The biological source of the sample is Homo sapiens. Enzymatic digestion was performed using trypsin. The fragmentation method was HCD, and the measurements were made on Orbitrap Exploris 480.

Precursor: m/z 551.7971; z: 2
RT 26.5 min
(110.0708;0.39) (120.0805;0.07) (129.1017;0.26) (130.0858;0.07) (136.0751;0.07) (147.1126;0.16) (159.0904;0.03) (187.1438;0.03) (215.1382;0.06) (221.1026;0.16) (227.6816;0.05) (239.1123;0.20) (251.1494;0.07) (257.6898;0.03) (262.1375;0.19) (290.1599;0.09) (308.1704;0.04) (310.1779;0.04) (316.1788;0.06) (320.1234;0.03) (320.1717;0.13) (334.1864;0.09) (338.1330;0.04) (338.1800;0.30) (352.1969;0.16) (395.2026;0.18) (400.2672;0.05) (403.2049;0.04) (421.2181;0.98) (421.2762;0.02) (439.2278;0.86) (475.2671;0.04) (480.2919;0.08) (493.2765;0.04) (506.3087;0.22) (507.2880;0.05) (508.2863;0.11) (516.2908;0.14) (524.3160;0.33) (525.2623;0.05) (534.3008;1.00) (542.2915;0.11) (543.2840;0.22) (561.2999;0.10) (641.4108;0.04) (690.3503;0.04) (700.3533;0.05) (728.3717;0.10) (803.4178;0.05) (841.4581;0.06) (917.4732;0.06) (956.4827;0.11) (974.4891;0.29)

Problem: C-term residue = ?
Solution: Lysine, K.

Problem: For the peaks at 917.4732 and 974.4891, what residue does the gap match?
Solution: Here the gap is 57.0159, a match for glycine (G) with its residue mass of 57.0215.

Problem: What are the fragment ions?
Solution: {"y1-H2O": 129.1017, "y1-NH3": 130.0858, "y1": 147.1126, "immonium W": 159.0904, "y2": 262.1375, "b5-NH3": 525.2623, "b5": 542.2915, "prec-NH3^2": 543.2840, "y4": 561.2999, "y5": 690.3503, "b6": 728.3717, "y6": 803.4178, "b7": 841.4581, "y7": 917.4732, "b8": 956.4827, "y8": 974.4891}

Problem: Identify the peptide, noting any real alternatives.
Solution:
1) KGNLEWLDK (99%)

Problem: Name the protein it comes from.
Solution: Vacuolar protein-sorting-associated protein 25 (VPS25, Q9BRG1), residues 84 to 92.

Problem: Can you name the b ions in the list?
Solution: b5, b6, b7 and b8.